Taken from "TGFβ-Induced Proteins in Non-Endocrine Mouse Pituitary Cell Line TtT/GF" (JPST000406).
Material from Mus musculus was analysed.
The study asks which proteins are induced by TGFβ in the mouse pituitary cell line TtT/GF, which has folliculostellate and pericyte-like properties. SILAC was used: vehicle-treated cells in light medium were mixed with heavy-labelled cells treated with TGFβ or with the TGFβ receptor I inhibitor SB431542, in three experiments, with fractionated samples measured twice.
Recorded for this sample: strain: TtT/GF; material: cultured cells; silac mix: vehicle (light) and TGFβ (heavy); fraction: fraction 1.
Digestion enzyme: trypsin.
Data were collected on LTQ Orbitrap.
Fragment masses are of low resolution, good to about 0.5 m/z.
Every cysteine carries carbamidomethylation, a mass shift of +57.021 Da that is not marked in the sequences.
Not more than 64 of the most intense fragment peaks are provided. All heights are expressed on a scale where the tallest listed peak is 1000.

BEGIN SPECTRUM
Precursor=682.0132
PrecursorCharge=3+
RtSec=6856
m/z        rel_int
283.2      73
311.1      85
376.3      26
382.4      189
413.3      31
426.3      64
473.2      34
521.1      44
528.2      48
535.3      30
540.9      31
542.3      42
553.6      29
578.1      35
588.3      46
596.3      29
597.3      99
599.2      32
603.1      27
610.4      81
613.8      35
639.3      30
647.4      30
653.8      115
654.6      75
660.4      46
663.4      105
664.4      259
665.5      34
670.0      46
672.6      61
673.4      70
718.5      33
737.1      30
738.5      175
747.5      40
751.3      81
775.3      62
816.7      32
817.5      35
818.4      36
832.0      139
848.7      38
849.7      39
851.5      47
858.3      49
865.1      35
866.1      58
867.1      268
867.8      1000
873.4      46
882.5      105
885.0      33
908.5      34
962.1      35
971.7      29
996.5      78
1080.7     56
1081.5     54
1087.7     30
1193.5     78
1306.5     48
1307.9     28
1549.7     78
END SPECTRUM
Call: FYPEDVAEELIQDITQK(+6.02) (confidence 0.99)
Monoisotopic mass: 2043.0144 Da; Mass error: +1.7 ppm; Explained intensity: 50%; Source protein: Ezrin (Ezr, P26040); Measured neutral mass: 2043.018 Da; Residues whose order the peaks leave open: F1-Y2, P3-V6, A7-E9, Q16-K17
Fragment assignments: 382.4 -> y3 +TQK(+6.02); 610.4 -> y5 +DI; 738.5 -> y6 +Q; 851.5 -> y7 +I; 647.4 -> y11 2+; 867.8 -> y15 2+; 311.1 -> b2 +FY; 751.3 -> b6; 1080.7 -> b9 +AEE; 540.9 -> b9 2+; 1193.5 -> b10 +L; 597.3 -> b10 2+; 653.8 -> b11 2+ +I; 1549.7 -> b13 +QD; 832.0 -> b14 2+ +I; 882.5 -> b15 2+ +T; 283.2 -> a2